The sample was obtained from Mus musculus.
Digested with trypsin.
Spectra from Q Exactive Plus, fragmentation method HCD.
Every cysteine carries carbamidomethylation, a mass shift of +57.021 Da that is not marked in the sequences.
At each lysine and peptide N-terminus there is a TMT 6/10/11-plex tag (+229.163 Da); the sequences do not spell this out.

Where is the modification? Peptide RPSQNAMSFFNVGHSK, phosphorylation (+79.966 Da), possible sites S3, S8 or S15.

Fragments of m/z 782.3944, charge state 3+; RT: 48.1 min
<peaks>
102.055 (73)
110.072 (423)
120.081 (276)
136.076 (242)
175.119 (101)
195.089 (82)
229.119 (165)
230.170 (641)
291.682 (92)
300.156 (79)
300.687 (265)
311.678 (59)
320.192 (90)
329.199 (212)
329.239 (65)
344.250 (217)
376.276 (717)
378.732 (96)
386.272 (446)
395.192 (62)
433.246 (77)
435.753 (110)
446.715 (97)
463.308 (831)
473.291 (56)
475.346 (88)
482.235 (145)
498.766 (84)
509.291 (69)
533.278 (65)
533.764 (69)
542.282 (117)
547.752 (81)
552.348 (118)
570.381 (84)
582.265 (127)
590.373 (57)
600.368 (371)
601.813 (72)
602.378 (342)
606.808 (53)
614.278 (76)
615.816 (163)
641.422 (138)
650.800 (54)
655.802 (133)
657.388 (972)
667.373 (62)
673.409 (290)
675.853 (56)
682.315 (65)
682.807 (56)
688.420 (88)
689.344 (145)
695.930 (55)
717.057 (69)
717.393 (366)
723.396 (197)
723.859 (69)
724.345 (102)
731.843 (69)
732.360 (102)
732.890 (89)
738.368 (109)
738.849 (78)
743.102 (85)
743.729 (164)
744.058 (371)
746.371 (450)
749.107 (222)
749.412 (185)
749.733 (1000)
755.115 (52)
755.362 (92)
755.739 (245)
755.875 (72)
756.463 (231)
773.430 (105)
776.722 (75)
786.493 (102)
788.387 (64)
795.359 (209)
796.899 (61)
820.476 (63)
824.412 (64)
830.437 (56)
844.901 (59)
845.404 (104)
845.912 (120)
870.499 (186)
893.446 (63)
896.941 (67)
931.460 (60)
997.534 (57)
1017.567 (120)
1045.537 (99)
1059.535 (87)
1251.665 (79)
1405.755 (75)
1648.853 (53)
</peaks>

Compatible with b5(2+) at 446.715, b6(2+) at 482.235 and b7(2+) at 547.752: S3. Not compatible: S8. Ion evidence (y2 at 463.308, y3 at 600.368 and y4 at 657.388) fits S3, not S15. Result: site S3, RPS(+79.97)QNAMSFFNVGHSK.

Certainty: 0.99
Identified fragments: 376.276: y1, 463.308: y2, 600.368: y3, 300.687: y3(2+), 657.388: y4, 329.199: y4(2+), 756.463: y5, 378.732: y5(2+), 870.499: y6, 435.753: y6(2+), 1017.567: y7, 509.291: y7(2+), 1251.665: y9, 386.272: b1, 446.715: b5(2+), 482.235: b6(2+), 547.752: b7(2+), 795.359: b11(2+), 844.901: b12(2+), 291.682: y3-18(2+), 320.192: y4-18(2+), 931.460: y15-98(2+), 552.348: b3-98, 433.246: b6-98(2+), 498.766: b7-98(2+), 542.282: b8-98(2+), 582.265: b8-18(2+), 615.816: b9-98(2+), 655.802: b9-18(2+), 689.344: b10-98(2+), 746.371: b11-98(2+), 824.412: b13-98(2+), 749.733: precursor-98(3+), 776.722: precursor-17(3+), 195.089: GH internal, 110.072: Imm-H, 120.081: Imm-F, 230.170: tag ion, 845.404: b12(2+) iso1, 845.912: b12(2+) iso2